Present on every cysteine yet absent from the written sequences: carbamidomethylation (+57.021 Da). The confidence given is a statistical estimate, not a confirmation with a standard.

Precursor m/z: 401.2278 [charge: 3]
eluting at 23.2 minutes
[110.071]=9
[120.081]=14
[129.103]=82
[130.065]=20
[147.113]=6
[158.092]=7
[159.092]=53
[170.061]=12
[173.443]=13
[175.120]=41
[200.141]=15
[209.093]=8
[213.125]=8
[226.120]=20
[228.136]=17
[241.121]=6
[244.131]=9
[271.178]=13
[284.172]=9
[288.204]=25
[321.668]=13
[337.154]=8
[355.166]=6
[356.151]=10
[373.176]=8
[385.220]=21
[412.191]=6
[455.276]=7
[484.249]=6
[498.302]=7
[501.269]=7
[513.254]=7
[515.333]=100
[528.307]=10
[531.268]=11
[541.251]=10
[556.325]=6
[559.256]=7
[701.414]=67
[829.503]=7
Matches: {"KEDKWLNIR": "very strong"}
Modified residues: none | Molecular formula: C54H88N16O15 | Theoretical neutral mass: 1200.6615 Da | Bond coverage: 5 of 8 | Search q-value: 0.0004 | From protein: ADP-L-glycero-D-manno-heptose-6-epimerase (hldD, Q8RIA5) | Measured neutral mass: 1200.662 Da
Identified fragments: 515.333 -> y4, 701.414 -> y5, 159.092 -> imm(W), 175.120 -> y1, 288.204 -> y2, 385.220 -> y3-NH3, 228.136 -> int LN, 200.141 -> int LN-CO, 271.178 -> y2-NH3, 356.151 -> b3-NH3, 244.131 -> int DK, 373.176 -> b3, 498.302 -> y4-NH3, 158.092 -> y1-NH3, 559.256 -> int EDKW, 501.269 -> b4, 829.503 -> y6, 355.166 -> b3-H2O, 241.121 -> b2-NH3

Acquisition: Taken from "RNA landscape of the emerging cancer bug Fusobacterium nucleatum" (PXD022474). Sample organism: Fusobacterium nucleatum subsp. nucleatum ATCC 23726. Sample details: strain: ATCC 23726. The digestion used trypsin. MS2 spectra: HCD, acquired on Orbitrap Fusion.